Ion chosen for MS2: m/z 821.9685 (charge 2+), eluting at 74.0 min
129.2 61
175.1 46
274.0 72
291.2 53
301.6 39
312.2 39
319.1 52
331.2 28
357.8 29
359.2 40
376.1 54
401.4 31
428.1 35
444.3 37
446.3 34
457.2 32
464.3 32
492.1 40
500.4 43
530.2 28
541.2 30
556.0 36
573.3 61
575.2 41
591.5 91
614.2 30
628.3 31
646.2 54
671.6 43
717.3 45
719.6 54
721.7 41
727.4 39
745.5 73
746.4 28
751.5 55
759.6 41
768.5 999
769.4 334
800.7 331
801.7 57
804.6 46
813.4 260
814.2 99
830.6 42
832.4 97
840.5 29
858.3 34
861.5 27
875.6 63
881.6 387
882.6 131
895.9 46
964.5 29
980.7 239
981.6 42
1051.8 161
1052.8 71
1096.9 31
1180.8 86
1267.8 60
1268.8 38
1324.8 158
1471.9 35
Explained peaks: 175.1 y1; 291.2 a2; 319.1 b2; 359.2 b3-NH3; 446.3 b4-NH3; 500.4 y4; 671.6 y6; 745.5 b7-NH3; 746.4 b7-NH3 iso1; 751.5 y7-NH3; 768.5 y7; 769.4 y7 iso1; 875.6 b8; 881.6 y8; 882.6 y8 iso1; 980.7 y9; 981.6 y9 iso1; 1051.8 y10; 1052.8 y10 iso1; 1180.8 y11; 1267.8 y12; 1268.8 y12 iso1; 1324.8 y13; 1471.9 y14
Peptide matches:
* (+43.01)-KFGSEAVIPGNIIVR: 85%
* K(+43.01)FGSEAVIPGNIIVR: 5%
The fragments leave the site open.
Molecular formula: C74H123N21O21 | Monoisotopic mass: 1641.9202 Da | Precursor mass error: +1.3 ppm | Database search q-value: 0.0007 | Protein: Large ribosomal subunit protein bL27 (rpmA, A9VYM7) | Observed mass: 1641.922 Da

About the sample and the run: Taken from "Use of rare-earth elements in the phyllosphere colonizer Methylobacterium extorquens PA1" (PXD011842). This one is from Methylorubrum extorquens PA1. The proteins had been digested by trypsin. Data were collected with HCD fragmentation on Orbitrap Fusion. Fragment masses are of low resolution, good to about 0.5 m/z.